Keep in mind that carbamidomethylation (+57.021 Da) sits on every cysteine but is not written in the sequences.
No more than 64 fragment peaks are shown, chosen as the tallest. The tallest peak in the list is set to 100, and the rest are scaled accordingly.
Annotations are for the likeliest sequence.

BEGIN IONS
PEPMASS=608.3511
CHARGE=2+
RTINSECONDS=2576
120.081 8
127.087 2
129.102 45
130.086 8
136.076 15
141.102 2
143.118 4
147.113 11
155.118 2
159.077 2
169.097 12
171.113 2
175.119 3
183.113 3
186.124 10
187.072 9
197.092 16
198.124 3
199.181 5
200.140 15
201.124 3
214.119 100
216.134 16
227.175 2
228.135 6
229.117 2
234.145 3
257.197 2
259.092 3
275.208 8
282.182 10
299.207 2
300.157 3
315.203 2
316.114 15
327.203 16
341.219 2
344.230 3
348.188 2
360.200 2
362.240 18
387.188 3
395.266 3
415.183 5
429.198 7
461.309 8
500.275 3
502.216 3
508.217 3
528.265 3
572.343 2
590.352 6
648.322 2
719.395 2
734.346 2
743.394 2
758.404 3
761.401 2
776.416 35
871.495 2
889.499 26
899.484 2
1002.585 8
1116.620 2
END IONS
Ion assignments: 129.102: y1-H2O; 130.086: y1-NH3; 143.118: internal LG-CO; 147.113: y1; 159.077: internal GE-CO; 171.113: internal LG; 186.124: a2; 187.072: internal GE; 197.092: b2-NH3; 198.124: internal SK-H2O; 199.181: internal IL-CO; 200.140: internal NI-CO; 201.124: internal EV-CO; 214.119: b2; 216.134: internal SK; 227.175: internal IL; 228.135: internal NI; 229.117: internal EV; 257.197: y2-H2O; 259.092: internal EE; 275.208: y2; 299.207: a3; 300.157: internal LGE; 315.203: internal VSK; 316.114: internal GEE; 327.203: b3; 341.219: internal NIL; 344.230: y3-H2O; 360.200: y6²⁺; 362.240: y3; 415.183: internal GEEV; 429.198: internal LGEE; 461.309: y4; 572.343: y5-H2O; 590.352: y5; 719.395: y6; 758.404: y7-H2O; 776.416: y7; 871.495: y8-H2O; 889.499: y8; 1002.585: y9; 1116.620: y10
Likeliest peptide: VNILGEEVSKK 99%
Chemical formula: C53H94N14O18
Calculated mass: 1214.6871 Da
Explained intensity: 83%
Cleavages seen: 10 of 10
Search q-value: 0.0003
Protein's organism: Treponema denticola
Observed mass: 1214.688 Da

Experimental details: In terms of species, the sample is from Treponema denticola ATCC 35405. Enzymatic digestion was performed using trypsin. The instrument was Q Exactive, and the fragmentation method was HCD.